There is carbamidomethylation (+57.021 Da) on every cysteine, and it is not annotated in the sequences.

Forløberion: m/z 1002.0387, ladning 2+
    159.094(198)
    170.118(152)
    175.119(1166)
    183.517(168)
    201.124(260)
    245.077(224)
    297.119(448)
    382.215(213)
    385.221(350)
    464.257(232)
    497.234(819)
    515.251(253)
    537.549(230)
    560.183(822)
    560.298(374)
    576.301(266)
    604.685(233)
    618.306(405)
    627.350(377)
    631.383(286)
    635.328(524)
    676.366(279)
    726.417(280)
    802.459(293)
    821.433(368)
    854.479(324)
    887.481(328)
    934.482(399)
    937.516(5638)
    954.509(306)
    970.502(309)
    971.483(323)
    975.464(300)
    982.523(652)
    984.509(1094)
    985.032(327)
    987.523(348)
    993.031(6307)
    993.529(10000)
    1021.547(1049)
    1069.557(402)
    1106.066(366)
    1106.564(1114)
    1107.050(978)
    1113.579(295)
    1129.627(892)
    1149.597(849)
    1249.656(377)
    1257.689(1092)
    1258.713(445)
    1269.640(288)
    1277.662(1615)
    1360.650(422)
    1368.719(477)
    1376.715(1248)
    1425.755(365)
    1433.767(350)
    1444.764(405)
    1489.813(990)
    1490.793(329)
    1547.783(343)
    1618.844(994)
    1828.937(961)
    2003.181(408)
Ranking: {"EVREIVQQSLSVGNFAAR": 0.99}
Theoretical neutral mass: 2002.0596 Da
Residues whose order the peaks leave open: V2-R3, S11-V12, F15-A17
Assignments: 175.12 = y1, 464.26 = y4, 635.33 = y6, 821.43 = y8, 1021.55 = y10, 1149.60 = y11, 1277.66 = y12, 1376.72 = y13, 1489.81 = y14, 1618.84 = y15, 937.52 = y17^2+, 385.22 = b3, 627.35 = b5, 726.42 = b6, 854.48 = b7, 982.52 = b8, 1069.56 = b9, 1425.76 = b13, 1828.94 = b17, 618.31 = y6-NH3, 497.23 = b4-NH3, 676.37 = b12-NH3^2+, 201.12 = a2, 993.03 = precursor-H2O^2+, 993.53 = precursor-NH3^2+

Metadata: Species of origin: Homo sapiens. Proteolysis was carried out with trypsin. How were the ions fragmented? By HCD.